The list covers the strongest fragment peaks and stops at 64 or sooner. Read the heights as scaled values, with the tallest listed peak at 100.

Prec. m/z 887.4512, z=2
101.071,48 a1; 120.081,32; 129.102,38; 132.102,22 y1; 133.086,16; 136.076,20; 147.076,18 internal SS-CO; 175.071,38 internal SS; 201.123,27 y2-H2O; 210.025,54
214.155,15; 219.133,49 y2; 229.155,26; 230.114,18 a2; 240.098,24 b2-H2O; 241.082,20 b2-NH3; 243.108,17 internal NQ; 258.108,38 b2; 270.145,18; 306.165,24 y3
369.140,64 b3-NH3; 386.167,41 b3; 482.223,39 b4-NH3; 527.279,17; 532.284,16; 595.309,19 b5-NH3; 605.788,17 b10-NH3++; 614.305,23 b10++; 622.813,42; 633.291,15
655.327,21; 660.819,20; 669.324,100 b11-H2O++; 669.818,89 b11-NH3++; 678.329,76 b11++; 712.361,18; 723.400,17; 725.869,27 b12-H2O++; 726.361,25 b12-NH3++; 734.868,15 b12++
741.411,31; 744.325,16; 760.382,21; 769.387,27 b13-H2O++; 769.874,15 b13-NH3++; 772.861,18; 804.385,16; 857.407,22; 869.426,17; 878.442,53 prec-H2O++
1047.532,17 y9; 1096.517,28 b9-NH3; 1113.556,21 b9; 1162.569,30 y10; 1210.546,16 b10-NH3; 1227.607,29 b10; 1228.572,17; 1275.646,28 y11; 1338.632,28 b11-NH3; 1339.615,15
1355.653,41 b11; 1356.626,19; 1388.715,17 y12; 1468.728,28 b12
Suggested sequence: QEQLLDRTENQISSL
How sure: 99%
Formula: C73H124N22O29
Theoretical neutral mass: 1772.8905 Da
Error: -1.5 ppm
Explained intensity: 69%
Bond coverage: 11 of 14
Protein: Charged multivesicular body protein 6 (CHMP6, Q96FZ7)
Residues: 70-84
Protein's organism: Homo sapiens
Precursor neutral mass: 1772.888 Da
Stretches of unproven order: Q1-E2, R7-E9

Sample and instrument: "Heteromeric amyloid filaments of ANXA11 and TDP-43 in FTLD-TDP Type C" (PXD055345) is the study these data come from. Sampled organism(s): Homo sapiens. The digest was prepared with chymotrypsin. Mass spectrometer Q Exactive Plus, fragmentation HCD.